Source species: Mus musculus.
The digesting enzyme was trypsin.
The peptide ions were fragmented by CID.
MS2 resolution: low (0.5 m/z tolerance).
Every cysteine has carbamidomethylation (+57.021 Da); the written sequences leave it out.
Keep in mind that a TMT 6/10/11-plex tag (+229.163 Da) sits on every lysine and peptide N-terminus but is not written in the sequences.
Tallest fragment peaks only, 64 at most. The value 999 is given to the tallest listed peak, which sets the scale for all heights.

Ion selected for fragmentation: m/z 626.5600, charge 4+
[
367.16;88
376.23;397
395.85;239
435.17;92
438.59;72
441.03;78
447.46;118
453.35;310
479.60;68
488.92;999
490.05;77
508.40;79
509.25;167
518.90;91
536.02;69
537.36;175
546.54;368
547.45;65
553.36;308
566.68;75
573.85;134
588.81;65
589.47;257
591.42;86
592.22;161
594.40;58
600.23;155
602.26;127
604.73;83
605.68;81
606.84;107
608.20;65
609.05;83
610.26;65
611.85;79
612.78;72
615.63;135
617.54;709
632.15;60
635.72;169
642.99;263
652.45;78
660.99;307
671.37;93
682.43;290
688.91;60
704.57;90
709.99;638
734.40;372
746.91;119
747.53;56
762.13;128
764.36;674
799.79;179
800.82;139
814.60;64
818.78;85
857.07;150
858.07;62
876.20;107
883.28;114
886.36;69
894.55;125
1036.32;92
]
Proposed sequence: SDAEDECFSQEADGKK
How sure: 0.99
PTMs: only the fixed ones | Elemental formula: C96[13C]12H170N23[15N]3O39S | Theoretical neutral mass: 2502.2153 Da | Mass error: -1.8 ppm | Share of listed intensity explained: 47% | Backbone bonds with an ion: 11 of 15 | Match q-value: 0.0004 | Source protein: Phosphatidylinositol 4-kinase alpha (Pi4ka, E9Q3L2) | Protein positions: 1829-1844 | Protein's organism: Mus musculus | Neutral mass: 2502.211 Da | Order taken from the database: S1-E4, G14-K15
Ions assigned: 376.23 is y1 +K | 395.85 is y3^2 +GK | 453.35 is y4^2 +D | 488.92 is y5^2 +A | 553.36 is y6^2 +E | 617.54 is y7^2 +Q | 660.99 is y8^2 +S | 734.40 is y9^2 +F | 814.60 is y10^2 +C | 632.15 is b4 | 747.53 is b5 +D | 876.20 is b6 +E | 1036.32 is b7 +C | 592.22 is b8^2 +F | 635.72 is b9^2 +S | 764.36 is b11^2 +QE | 799.79 is b12^2 +A